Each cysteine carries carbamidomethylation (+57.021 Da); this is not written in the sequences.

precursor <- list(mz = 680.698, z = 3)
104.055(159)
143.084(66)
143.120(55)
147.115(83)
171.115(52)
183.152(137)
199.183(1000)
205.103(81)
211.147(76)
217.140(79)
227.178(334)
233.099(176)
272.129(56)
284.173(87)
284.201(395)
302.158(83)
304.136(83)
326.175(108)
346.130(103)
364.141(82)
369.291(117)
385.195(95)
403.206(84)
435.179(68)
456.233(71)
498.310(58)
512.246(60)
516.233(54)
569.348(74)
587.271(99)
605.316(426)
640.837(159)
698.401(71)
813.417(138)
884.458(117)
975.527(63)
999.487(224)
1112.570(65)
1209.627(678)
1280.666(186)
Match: IIGLMTMAPIDADEATIHK
ID confidence: almost certain
Chemical formula: C89H150N22O28S2; Bond coverage: 12 of 18; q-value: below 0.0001; Organism: Carnobacterium divergens; Measured neutral mass: 2039.072 Da
Fragment matches:
104.055 → immonium M
143.120 → IG-CO internal
147.115 → y1
171.115 → IG internal
183.152 → PI-CO internal
199.183 → a2
205.103 → MT-CO internal
211.147 → PI internal
227.178 → b2
233.099 → MT internal
284.173 → y2
284.201 → b3
302.158 → GLM internal
304.136 → TMA internal
326.175 → PID internal
346.130 → MTM-H2O internal
364.141 → MTM internal
403.206 → GLMT internal
435.179 → MTMA internal
498.310 → y4
569.348 → y5
605.316 → y11^2+
640.837 → y12^2+
813.417 → y7
884.458 → y8
999.487 → y9
1112.570 → y10
1209.627 → y11
1280.666 → y12

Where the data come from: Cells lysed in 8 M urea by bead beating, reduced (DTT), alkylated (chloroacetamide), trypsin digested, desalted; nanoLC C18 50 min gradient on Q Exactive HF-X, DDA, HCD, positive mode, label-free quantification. Proteins were digested with trypsin. Instrument: Q Exactive HF-X; fragmentation: HCD.